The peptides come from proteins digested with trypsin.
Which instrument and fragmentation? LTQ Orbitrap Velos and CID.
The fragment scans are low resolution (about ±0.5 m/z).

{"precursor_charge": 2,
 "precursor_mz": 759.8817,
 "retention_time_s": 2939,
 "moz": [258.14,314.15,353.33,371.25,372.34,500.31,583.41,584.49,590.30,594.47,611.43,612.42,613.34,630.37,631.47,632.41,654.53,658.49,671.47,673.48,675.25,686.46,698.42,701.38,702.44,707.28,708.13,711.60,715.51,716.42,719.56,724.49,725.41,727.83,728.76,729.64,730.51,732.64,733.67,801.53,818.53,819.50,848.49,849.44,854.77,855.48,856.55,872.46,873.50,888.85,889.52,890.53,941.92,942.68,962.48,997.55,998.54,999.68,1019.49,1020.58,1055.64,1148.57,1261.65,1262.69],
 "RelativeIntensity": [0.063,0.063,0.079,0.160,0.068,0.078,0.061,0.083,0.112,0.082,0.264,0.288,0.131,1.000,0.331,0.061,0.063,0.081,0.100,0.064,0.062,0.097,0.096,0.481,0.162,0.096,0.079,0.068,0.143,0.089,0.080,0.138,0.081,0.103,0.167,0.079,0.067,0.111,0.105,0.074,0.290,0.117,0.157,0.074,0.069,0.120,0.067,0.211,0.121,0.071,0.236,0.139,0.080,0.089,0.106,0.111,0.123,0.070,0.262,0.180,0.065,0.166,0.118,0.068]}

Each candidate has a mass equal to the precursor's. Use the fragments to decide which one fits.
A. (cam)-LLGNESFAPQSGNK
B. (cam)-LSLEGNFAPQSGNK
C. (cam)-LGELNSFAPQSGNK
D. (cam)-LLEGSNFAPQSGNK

B
Number of matched b and y ions: 8 for A, 14 for B, 8 for C and 8 for D.

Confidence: 85%
Ions assigned: 630.37 is y6 | 701.38 is y7 +A | 848.49 is y8 +F | 962.48 is y9 +N | 1019.49 is y10 +G | 1148.57 is y11 +E | 1261.65 is y12 +L | 258.14 is b2 +(cam)-LS | 371.25 is b3 +L | 500.31 is b4 +E | 671.47 is b6 +GN | 818.53 is b7 +F | 889.52 is b8 +A | 612.42 is y6-H2O | 353.33 is b3-H2O | 801.53 is b7-NH3 | 872.46 is b8-NH3 | 631.47 is y6 M+1 | 702.44 is y7 M+1 | 819.50 is b7 M+1 | 849.44 is y8 M+1 | 873.50 is b8-NH3 M+1 | 890.53 is b8 M+1 | 1020.58 is y10 M+1 | 1262.69 is y12 M+1